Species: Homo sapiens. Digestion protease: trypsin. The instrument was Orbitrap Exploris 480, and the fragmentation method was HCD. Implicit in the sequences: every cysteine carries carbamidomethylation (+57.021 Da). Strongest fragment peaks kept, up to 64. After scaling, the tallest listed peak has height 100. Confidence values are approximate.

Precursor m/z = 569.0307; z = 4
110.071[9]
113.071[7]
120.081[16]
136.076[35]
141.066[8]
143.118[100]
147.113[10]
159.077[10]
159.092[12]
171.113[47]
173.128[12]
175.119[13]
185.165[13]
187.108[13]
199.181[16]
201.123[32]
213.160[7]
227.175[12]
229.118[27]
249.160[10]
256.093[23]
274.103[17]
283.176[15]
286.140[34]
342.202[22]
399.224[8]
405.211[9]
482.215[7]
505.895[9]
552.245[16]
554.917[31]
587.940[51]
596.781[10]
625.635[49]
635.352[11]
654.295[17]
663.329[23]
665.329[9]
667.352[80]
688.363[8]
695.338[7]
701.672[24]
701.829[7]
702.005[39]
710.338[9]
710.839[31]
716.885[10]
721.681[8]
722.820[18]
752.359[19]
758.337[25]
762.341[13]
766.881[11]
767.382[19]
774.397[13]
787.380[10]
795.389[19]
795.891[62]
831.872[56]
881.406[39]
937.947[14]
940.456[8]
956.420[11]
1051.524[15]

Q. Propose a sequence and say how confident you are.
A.
- GLDLLVFAHDHVGHGQSEGER | 99%

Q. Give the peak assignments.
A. 110.071 -> immonium H, 120.081 -> immonium F, 143.118 -> a2, 171.113 -> b2, 175.119 -> y1, 185.165 -> int(LV-CO), 199.181 -> int(LL-CO), 201.123 -> int(LD-CO), 213.160 -> int(LV), 227.175 -> int(LL), 229.118 -> int(LD), 256.093 -> int(SEG-H2O), 274.103 -> int(SEG), 286.140 -> b3, 342.202 -> int(LDL), 399.224 -> b4, 482.215 -> y13(3+), 505.895 -> y14(3+), 554.917 -> y15(3+), 587.940 -> y16(3+), 596.781 -> y11(2+), 625.635 -> y17(3+), 654.295 -> y12(2+), 663.329 -> y18(3+), 701.672 -> y19(3+), 702.005 -> y19(3+) isotope, 722.820 -> y13(2+), 758.337 -> y14(2+), 762.341 -> y7, 831.872 -> y15(2+), 881.406 -> y16(2+), 937.947 -> y17(2+), 956.420 -> y9

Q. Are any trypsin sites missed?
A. No, none.

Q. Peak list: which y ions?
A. y1, y7, y9, y11, y12, y13, y14, y15, y16, y17, y18 and y19.

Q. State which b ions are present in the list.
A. b2, b3 and b4.

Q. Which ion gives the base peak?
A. m/z 143.118 is due to a2, that is, the first 2 residues (GL), charge 1+, minus CO.